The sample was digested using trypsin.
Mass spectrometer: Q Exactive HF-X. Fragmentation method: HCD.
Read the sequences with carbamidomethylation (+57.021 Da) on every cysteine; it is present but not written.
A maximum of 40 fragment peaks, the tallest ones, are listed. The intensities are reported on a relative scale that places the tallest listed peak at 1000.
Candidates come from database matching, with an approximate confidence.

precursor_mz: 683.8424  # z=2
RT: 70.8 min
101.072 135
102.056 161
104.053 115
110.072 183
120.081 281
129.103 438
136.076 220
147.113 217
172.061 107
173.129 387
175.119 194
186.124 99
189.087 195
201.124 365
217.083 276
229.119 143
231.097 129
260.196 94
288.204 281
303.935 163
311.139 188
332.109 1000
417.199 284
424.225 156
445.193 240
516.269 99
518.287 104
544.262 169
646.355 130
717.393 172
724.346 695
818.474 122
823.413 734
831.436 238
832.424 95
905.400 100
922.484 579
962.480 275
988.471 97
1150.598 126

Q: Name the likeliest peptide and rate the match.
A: SEDIVVGCGGFVK (99%)

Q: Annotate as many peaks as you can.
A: 147.113 y1, 724.346 y7, 823.413 y8, 922.484 y9, 518.287 y10^2, 1150.598 y11, 217.083 b2, 332.109 b3, 445.193 b4, 544.262 b5, 129.103 y1-H2O, 189.087 a2, 417.199 a4, 516.269 a5, 201.124 int DI-CO, 229.119 int DI, 102.056 imm(E), 120.081 imm(F)

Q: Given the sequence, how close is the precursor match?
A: The calculated value is m/z 683.8372, and the resulting error is +7.6 ppm.